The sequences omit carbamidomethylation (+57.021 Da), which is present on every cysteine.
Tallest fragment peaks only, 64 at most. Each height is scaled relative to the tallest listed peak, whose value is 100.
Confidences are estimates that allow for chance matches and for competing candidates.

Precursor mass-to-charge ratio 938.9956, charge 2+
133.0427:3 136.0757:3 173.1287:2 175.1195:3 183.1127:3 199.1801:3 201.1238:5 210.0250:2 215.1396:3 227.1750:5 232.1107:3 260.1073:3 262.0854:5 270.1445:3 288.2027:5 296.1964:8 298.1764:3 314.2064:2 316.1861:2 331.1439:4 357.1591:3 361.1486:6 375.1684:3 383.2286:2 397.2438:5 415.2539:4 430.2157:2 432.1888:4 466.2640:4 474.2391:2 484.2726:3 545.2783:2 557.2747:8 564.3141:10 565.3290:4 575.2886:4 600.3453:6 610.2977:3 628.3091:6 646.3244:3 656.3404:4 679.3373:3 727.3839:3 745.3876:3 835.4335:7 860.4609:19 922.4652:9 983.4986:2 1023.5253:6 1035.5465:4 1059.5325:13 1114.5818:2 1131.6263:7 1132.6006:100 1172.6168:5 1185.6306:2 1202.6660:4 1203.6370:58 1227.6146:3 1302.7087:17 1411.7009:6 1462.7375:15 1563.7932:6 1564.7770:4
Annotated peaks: 175.1195: y1 | 288.2027: y2 | 564.3141: y4 | 679.3373: y5 | 835.4335: y7 | 922.4652: y8 | 1035.5465: y9 | 1132.6006: y10 | 1203.6370: y11 | 1302.7087: y12 | 1462.7375: y13 | 1563.7932: y14 | 201.1238: b2 | 314.2064: b3 | 415.2539: b4 | 575.2886: b5 | 745.3876: b7 | 1114.5818: y10-H2O | 1185.6306: y11-H2O | 183.1127: b2-H2O | 296.1964: b3-H2O | 397.2438: b4-H2O | 557.2747: b5-H2O | 656.3404: b6-H2O | 727.3839: b7-H2O | 173.1287: a2 | 215.1396: int(TL) | 232.1107: int(CV-CO) | 260.1073: int(CV) | 262.0854: int(TC) | 298.1764: int(PLS) | 316.1861: int(TLT) | 331.1439: int(CVA) | 357.1591: int(LTC-H2O) | 375.1684: int(LTC) | 432.1888: int(TCVA) | 474.2391: int(LTCV) | 133.0427: C(cam) immonium
Proposed peptide: VTLTCVAPLSGVDFQ(+0.98)LR
Confidence in the match: 0.98
Not ruled out: none close
Molecular formula: C83H137N21O26S | Theoretical neutral mass: 1875.9764 Da | Bond coverage: 13 of 16 | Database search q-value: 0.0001 | Protein: Alpha-1B-glycoprotein (A1BG, P04217) | Species: Homo sapiens | Neutral mass: 1875.977 Da | Residues the ladder does not order: V1-T2, G11-V12, F14-Q15

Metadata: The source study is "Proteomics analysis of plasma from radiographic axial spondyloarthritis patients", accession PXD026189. The sample was prepared from Homo sapiens. Experimental condition: material: depleted plasma; time: baseline; treatment: none (pre-treatment); clinical group: axial spondyloarthritis, responder. For digestion, trypsin was used. MS/MS acquired on Q Exactive HF.